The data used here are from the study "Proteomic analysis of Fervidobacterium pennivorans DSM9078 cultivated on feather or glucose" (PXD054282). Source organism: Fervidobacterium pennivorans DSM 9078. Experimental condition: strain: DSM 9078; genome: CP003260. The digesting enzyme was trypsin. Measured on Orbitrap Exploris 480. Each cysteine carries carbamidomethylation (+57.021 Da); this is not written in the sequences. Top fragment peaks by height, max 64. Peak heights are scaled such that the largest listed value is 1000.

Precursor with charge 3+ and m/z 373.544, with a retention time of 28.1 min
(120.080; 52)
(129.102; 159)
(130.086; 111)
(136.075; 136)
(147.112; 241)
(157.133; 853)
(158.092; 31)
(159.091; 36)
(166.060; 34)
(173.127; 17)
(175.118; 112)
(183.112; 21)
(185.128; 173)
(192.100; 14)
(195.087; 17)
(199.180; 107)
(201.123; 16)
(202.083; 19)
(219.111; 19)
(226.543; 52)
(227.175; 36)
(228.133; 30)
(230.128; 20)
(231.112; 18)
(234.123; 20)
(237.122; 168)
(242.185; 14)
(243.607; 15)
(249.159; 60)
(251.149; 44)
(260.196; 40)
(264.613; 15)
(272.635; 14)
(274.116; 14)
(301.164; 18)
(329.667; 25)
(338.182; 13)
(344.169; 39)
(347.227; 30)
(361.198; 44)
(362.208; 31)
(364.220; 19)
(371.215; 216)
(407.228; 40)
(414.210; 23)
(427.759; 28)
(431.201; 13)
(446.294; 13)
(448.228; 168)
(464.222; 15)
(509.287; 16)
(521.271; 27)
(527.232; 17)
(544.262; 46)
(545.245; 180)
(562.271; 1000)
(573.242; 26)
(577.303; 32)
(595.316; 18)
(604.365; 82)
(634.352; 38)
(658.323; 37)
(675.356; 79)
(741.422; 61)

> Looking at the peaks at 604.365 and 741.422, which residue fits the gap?
Observed difference: 137.057. Matching residue: histidine (H). Residue mass: 137.059.

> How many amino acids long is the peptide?
It contains 10 residues.

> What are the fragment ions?
* 147.112 = y1
* 260.196 = y2
* 347.227 = y3
* 446.294 = y4
* 604.365 = y6
* 741.422 = y7
* 371.215 = y7++
* 427.759 = y8++
* 509.287 = y9++
* 129.102 = y1-H2O
* 130.086 = y1-NH3
* 242.185 = y2-H2O
* 362.208 = y7-H2O++
* 237.122 = a2
* 414.210 = internal YIH
* 136.075 = immonium Y

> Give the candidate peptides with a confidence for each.
TYIHGTVSIK
Confidence in the match: 99%

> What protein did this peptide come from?
Uncharacterized protein (Ferpe_1924, H9UEN0), residues 365 to 374.

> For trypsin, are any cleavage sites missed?
It has none.

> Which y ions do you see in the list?
y1, y2, y3, y4, y6, y7, y8 and y9.